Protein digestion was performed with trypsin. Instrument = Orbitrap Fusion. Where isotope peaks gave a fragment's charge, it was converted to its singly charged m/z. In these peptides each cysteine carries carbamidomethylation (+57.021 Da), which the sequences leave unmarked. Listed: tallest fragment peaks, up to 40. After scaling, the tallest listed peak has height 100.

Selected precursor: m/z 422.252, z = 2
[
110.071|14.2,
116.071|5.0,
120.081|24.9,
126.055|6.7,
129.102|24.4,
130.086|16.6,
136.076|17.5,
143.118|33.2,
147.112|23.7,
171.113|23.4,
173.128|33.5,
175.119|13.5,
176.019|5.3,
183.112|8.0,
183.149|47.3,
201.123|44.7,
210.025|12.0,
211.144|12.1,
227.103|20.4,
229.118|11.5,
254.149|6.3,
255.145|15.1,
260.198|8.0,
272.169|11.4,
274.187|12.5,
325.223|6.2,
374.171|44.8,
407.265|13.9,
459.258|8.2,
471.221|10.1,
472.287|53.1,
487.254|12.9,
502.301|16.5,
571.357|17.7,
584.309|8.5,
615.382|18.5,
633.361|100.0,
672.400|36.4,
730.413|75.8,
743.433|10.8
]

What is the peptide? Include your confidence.
1. LPPEFLK (prob. 0.98)

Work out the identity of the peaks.
- 147.112: y1
- 260.198: y2
- 407.265: y3
- 633.361: y5
- 730.413: y6
- 211.144: b2
- 584.309: b5
- 129.102: y1-H2O
- 130.086: y1-NH3
- 183.149: a2
- 374.171: int(PEF)
- 471.221: int(PPEF)
- 487.254: int(PEFL)
- 120.081: imm. F

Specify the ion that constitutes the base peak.
Peak at m/z 633.361, assigned y5: the last 5 residues (PEFLK), charge 1+.

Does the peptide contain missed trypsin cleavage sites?
Count: 0.

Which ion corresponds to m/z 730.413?
The peak at m/z 730.413 is y6: the last 6 residues (PPEFLK), charge 1+.